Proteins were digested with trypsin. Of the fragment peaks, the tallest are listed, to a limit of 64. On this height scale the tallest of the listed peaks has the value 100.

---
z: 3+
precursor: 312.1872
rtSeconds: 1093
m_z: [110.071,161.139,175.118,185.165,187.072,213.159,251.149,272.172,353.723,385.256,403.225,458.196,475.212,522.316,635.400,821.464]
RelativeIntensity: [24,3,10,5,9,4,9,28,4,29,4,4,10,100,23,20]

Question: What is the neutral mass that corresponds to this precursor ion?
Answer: Subtract 1.00728 from the m/z and multiply the result by 3: 933.540 Da.

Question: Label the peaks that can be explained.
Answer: 175.12 (y(1)), 272.17 (y(2)), 385.26 (y(3)), 522.32 (y(4)), 635.40 (y(5)), 353.72 (y(6)++), 821.46 (y(7)), 187.07 (int(DA)), 251.15 (int(LH)), 110.07 (H immonium)

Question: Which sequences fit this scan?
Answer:
#1 IDALHLPR (confidence 99%)

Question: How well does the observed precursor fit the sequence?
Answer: theoretical_mz=312.1871; error=+0.2 ppm.

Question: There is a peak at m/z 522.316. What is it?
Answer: m/z 522.316: y(4), the last 4 residues (HLPR), charge 1+.

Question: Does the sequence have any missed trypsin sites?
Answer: No missed sites.

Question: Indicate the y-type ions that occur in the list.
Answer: y1, y2, y3, y4, y5, y6 and y7.